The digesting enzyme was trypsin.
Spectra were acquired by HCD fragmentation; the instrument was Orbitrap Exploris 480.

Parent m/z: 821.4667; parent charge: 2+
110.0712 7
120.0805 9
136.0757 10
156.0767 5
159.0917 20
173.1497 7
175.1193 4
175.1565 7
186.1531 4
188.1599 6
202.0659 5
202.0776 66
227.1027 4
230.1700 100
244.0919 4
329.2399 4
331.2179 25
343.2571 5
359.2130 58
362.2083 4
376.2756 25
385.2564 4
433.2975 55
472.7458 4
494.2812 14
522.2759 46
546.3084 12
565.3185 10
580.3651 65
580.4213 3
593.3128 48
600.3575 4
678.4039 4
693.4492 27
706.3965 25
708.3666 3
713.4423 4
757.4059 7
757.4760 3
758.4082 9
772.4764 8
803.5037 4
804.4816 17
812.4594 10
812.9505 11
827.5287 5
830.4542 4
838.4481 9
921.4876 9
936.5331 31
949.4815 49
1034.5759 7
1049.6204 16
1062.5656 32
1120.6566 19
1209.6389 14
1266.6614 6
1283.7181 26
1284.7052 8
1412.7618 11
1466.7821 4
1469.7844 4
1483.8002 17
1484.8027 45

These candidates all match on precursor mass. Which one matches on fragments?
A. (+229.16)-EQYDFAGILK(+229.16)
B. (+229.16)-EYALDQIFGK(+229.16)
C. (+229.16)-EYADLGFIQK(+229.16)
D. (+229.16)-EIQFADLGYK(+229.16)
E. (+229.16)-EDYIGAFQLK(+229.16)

B. Matched b and y fragment ions: 4 for A, 16 for B, 8 for C, 5 for D and 4 for E.

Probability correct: 99%
Fragment ions: cleaved tag = 230.17, y3+ = 580.37, b1+ = 359.21, y2+ = 433.30, b6+ = 949.48, b3+ = 593.31, b2+ = 522.28, b7+ = 1062.57, y6+ = 936.53, y4+ = 693.45, y9+ = 1283.72, a1+ = 331.22, b4+ = 706.40, y1+ = 376.28, y8+ = 1120.66, y5-NH3+ = 804.48, y7+ = 1049.62, b8+ = 1209.64, a2+ = 494.28, parent-NH3++ = 812.95, imm Y = 136.08, parent-H2O++ = 812.46, a3+ = 565.32, imm F = 120.08, a6+ = 921.49, a7+ = 1034.58, b9+ = 1266.66, a4+ = 678.40, int DQ = 244.09